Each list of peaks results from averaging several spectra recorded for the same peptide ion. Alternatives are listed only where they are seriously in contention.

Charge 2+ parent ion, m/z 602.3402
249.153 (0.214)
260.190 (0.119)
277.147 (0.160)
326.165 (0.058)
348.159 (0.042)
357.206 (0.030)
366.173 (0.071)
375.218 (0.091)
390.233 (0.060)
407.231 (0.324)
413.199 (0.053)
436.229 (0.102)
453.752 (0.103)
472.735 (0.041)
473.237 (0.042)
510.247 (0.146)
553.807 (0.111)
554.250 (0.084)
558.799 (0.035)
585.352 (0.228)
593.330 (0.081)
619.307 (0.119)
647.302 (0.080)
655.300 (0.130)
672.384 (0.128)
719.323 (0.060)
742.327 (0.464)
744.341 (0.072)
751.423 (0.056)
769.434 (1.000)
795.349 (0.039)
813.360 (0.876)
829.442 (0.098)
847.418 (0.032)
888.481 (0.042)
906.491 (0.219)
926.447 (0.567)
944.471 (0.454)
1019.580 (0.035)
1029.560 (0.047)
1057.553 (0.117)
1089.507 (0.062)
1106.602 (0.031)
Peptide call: PSIHPSPIDLK
Confidence: 0.99
Order not fixed by the main ion series: P7-I8
Peak assignments:
249.153 (0.214) none
260.190 (0.119) y2
277.147 (0.160) none
326.165 (0.058) PID internal
348.159 (0.042) none
357.206 (0.030) y3-18
366.173 (0.071) none
375.218 (0.091) y3
390.233 (0.060) none
407.231 (0.324) none
413.199 (0.053) SPID internal
436.229 (0.102) none
453.752 (0.103) y8^2+
472.735 (0.041) b9^2+
473.237 (0.042) b9^2+ M+1
510.247 (0.146) PSPID internal
553.807 (0.111) y10^2+
554.250 (0.084) none
558.799 (0.035) none
585.352 (0.228) y5
593.330 (0.081) parent-18^2+
619.307 (0.119) b6
647.302 (0.080) none
655.300 (0.130) none
672.384 (0.128) y6
719.323 (0.060) none
742.327 (0.464) none
744.341 (0.072) none
751.423 (0.056) y7-18
769.434 (1.000) y7
795.349 (0.039) none
813.360 (0.876) none
829.442 (0.098) b8
847.418 (0.032) none
888.481 (0.042) y8-18
906.491 (0.219) y8
926.447 (0.567) b9-18
944.471 (0.454) b9
1019.580 (0.035) y9
1029.560 (0.047) a10
1057.553 (0.117) b10
1089.507 (0.062) none
1106.602 (0.031) y10

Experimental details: The sample was prepared from Zea mays. Ions fragmented via CID.